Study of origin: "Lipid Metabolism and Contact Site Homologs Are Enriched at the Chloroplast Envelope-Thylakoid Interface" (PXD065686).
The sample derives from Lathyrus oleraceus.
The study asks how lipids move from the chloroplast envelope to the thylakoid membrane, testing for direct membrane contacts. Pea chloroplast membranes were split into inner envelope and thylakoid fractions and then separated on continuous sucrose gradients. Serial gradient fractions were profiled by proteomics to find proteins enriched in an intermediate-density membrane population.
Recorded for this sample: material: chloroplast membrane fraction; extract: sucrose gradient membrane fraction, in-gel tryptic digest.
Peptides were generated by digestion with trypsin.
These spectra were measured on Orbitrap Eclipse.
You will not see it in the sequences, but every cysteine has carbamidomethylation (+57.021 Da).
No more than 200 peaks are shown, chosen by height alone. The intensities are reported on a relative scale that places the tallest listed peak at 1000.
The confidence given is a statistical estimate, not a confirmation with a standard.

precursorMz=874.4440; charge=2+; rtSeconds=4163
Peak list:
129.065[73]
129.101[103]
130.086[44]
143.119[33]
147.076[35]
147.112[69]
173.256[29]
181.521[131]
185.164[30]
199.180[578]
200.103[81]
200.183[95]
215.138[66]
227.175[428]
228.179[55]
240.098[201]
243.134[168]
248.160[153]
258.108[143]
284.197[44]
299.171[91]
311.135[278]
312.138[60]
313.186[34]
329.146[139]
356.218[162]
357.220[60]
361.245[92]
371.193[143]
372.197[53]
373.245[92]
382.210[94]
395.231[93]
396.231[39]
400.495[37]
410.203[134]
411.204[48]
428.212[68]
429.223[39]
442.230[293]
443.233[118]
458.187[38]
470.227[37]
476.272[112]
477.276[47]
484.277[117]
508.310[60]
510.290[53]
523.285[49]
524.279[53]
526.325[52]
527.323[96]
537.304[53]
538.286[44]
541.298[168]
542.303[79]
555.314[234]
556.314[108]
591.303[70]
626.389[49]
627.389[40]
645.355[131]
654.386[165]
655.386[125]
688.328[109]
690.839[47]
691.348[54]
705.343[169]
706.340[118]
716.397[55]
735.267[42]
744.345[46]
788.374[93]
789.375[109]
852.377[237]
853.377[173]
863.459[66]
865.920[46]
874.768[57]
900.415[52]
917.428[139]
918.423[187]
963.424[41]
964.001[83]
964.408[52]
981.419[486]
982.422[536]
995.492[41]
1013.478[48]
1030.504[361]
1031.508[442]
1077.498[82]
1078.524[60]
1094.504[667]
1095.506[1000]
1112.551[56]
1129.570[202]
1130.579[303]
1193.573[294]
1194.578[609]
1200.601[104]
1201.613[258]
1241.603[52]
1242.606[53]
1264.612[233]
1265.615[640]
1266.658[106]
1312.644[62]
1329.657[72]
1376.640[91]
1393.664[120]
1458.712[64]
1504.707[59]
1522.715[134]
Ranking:
  ILEQAVLEM[+15.9949]NDDLTK - 99%
Mods: oxidation on M9 | Formula: C74H126N18O28S | Monoisotopic mass: 1746.8710 Da | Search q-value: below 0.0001 | Source protein: Membrane-associated protein VIPP1, chloroplastic (VIPP1, Q03943) | Measured neutral mass: 1746.873 Da
Peak identities:
ion	m/z
y1	147.11
y2	248.16
y3	361.25
y4	476.27
y5	591.30
y6	705.34
y7	852.38
y8	981.42
y9	1094.50
y10	1193.57
y11	1264.61
b2	227.18
b3	356.22
b4	484.28
b5	555.31
b6	654.39
y1-H2O	129.10
y1-NH3	130.09
y7-CH4SO	788.37
y8-CH4SO	917.43
y9-CH4SO	1030.50
y10-CH4SO	1129.57
b5-H2O	537.30
b5-NH3	538.29
a2	199.18
a5	527.32
a6	626.39
AVL internal	284.20
QAV internal	299.17
EQA-H2O internal	311.14
EQA internal	329.15
LEQ internal	371.19
EQAV internal	428.21
LEQA internal	442.23
NDDL internal	458.19
a2 13C	200.18
b2 13C	228.18
EQA-H2O internal 13C	312.14
b3 13C	357.22
LEQ internal 13C	372.20
LEQA internal 13C	443.23
y4 13C	477.28
b5 13C	556.31
a6 13C	627.39
b6 13C	655.39
y6 13C	706.34
y7 13C	853.38
y8 13C	982.42
y9-CH4SO 13C	1031.51